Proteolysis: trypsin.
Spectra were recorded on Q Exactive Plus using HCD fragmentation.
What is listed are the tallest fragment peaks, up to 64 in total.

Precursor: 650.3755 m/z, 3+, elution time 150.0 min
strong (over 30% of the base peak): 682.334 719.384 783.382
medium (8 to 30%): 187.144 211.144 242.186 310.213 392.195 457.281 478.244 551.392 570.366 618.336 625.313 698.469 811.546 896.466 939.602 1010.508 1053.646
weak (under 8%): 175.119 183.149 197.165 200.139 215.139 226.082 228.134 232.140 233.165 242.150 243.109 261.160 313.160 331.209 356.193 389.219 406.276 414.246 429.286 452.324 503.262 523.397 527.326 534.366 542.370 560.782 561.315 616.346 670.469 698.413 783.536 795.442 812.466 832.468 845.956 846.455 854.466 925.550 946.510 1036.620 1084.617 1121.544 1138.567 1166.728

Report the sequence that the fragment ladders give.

The uncharged mass of the precursor at m/z 650.3755 (3+) is 1948.105 Da.

y ions read from the C-terminal end; the starting point is water plus a proton (19.018):
y1 175.119: +156.101 = R
y2 232.140: +57.021 = G
y3 331.209: +99.069 = V
y4 478.244: +147.035 = M(+15.99)
y5 625.313: +147.069 = F
y6 682.334: +57.021 = G
y7 783.382: +101.048 = T
y8 896.466: +113.084 = L/I
y9 1010.508: +114.042 = N
y10 1138.567: +128.059 = Q
Mass difference, last y ion to MH+: 810.54 = unidentified residues

b ladder as read from the N-terminus, with a proton (1.007) as the base:
b2 242.186: +241.179 = a gap that fits K + L/I (order open)
b4 452.324: +210.138 = a gap that fits L/I + P (order open)
b5 551.392: +99.068 = V
b7 811.546: +260.154 = a gap that fits F + L/I (order open)
b8 939.602: +128.056 = Q
b9 1053.646: +114.044 = N
b10 1166.728: +113.082 = L/I

That gives [241.179][210.138]V[260.154]QNLTGFM[Oxidation]VGR; these steps do not settle the rest. Leu and Ile weigh the same, so both are written L.

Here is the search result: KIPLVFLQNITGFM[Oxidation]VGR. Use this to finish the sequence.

KI accounts for the 241.179 gap (calc. 241.179).
PL accounts for the 210.138 gap (calc. 210.137).
FL accounts for the 260.154 gap (calc. 260.152).
Total: 1948.097 Da calculated, 1948.105 Da from the precursor.

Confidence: almost certain
Marked peaks: 783.382: y7, 682.334: y6, 719.384: y7-CH4SO, 1053.646: b9, 618.336: y6-CH4SO, 310.213: internal PLV, 1010.508: y9, 551.392: b5, 211.144: internal IP, 242.186: b2, 939.602: b8, 896.466: y8, 457.281: internal PLVF, 570.366: internal PLVFL, 625.313: y5, 478.244: y4, 187.144: internal IT-CO, 811.546: b7, 392.195: y7^2, 183.149: internal IP-CO, 232.140: y2, 946.510: y9-CH4SO, 331.209: y3, 200.139: internal NI-CO, 215.139: internal IT, 503.262: internal FLQN, 243.109: internal QN, 523.397: a5, 527.326: b9^2, 242.150: internal LQ, 356.193: internal LQN, 1166.728: b10, 233.165: internal FL-CO, 389.219: internal FLQ, 1138.567: y10, 832.468: y8-CH4SO, 1036.620: b9-NH3, 1121.544: y10-NH3, 261.160: internal FL, 561.315: y5-CH4SO, 560.782: y10-H2O^2, 846.455: y15-NH3^2 isotope, 313.160: y5^2, 452.324: b4, 406.276: b7^2, 534.366: b5-NH3, 845.956: y15-NH3^2, 414.246: y4-CH4SO, 175.119: y1, 854.466: y15^2, 228.134: internal NI